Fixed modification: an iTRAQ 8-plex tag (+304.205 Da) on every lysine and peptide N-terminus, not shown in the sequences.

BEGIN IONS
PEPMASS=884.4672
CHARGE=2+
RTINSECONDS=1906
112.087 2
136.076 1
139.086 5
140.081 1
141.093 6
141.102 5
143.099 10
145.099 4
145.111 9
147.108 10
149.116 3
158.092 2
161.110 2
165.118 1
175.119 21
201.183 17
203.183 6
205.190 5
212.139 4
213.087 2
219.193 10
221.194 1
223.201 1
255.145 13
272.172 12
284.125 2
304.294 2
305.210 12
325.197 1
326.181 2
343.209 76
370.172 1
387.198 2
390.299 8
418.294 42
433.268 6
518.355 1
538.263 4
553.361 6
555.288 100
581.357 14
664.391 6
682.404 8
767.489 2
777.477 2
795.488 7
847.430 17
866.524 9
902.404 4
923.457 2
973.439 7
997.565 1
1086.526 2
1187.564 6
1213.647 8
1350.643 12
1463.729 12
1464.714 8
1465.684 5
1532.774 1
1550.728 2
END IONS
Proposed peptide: LYTLAMTDPDAPR
Confidence: near certain
Close rivals: none
Modifications: only the fixed ones | Calculated monoisotopic mass: 1766.9180 Da | Precursor mass error: +1.1 ppm | Bonds covered: 10 of 12 | From protein: Phosphatidylethanolamine binding protein 1 (A0A3Q1GL66) | Position in protein: 63-75 | Species: Acanthochromis polyacanthus
Identified fragments:
| m/z | ion |
|---|---|
| 175.119 | y(1) |
| 272.172 | y(2) |
| 343.209 | y(3) |
| 555.288 | y(5) |
| 902.404 | y(8) |
| 973.439 | y(9) |
| 1086.526 | y(10) |
| 1187.564 | y(11) |
| 1350.643 | y(12) |
| 418.294 | b(1) |
| 581.357 | b(2) |
| 682.404 | b(3) |
| 795.488 | b(4) |
| 866.524 | b(5) |
| 997.565 | b(6) |
| 1213.647 | b(8) |
| 158.092 | y(1)-NH3 |
| 255.145 | y(2)-NH3 |
| 325.197 | y(3)-H2O |
| 326.181 | y(3)-NH3 |
| 538.263 | y(5)-NH3 |
| 664.391 | b(3)-H2O |
| 777.477 | b(4)-H2O |
| 390.299 | a(1) |
| 553.361 | a(2) |
| 213.087 | internal DP |
| 284.125 | internal PDA |
| 112.087 | Imm-R-NH3 |
| 136.076 | Imm-Y |
| 305.210 | tag ion |

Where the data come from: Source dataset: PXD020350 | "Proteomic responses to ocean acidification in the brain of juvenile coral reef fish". Taxon: Acanthochromis polyacanthus. Sample details: material: whole brain; time: juvenile, 5 weeks old; extract: protein, tryptic peptides, SCX fractionated; mixed channels: control and elevated CO2 (short-term, long-term, inter-generational) for sensitive and tolerant parental phenotypes. The protease used was trypsin. Measured on Q Exactive HF.